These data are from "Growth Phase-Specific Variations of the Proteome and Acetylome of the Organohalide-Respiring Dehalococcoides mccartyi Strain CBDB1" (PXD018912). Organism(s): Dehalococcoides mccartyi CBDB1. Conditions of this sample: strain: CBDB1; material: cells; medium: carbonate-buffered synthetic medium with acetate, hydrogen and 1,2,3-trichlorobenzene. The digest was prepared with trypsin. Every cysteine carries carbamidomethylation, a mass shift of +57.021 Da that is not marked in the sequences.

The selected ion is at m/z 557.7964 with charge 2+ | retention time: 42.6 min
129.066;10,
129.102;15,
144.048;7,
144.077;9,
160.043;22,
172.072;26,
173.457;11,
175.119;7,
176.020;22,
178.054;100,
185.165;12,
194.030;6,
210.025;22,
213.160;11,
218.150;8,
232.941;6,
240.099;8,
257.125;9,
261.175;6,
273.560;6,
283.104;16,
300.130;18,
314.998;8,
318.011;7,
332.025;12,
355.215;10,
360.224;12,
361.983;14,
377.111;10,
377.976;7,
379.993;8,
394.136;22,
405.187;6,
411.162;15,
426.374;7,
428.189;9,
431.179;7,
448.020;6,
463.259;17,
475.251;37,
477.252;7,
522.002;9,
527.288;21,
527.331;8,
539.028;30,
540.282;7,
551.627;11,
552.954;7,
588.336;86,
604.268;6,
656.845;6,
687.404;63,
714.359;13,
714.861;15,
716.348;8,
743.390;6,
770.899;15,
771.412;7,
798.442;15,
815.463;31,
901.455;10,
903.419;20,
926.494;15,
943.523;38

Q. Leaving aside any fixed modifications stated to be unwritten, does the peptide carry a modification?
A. Yes. Modification(s): carbamylation on the N-terminus.

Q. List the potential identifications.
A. (+43.01)-QQQVIDAAAK
Est. probability: 0.85

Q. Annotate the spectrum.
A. 129.102 y1-H2O; 144.077 a1; 172.072 b1; 185.165 int(VI-CO); 213.160 int(VI); 218.150 y2; 257.125 int(QQ); 283.104 b2-NH3; 300.130 b2; 360.224 y4; 411.162 b3-NH3; 428.189 b3; 463.259 y9-H2O^2; 475.251 y5; 588.336 y6; 687.404 y7; 798.442 y8-NH3; 815.463 y8; 926.494 y9-NH3; 943.523 y9

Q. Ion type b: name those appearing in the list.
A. b1, b2 and b3.

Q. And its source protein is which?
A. Ribonuclease J (rnj, A0A916NUC2), residues 236 to 245.

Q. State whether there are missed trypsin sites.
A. Missed sites: 0.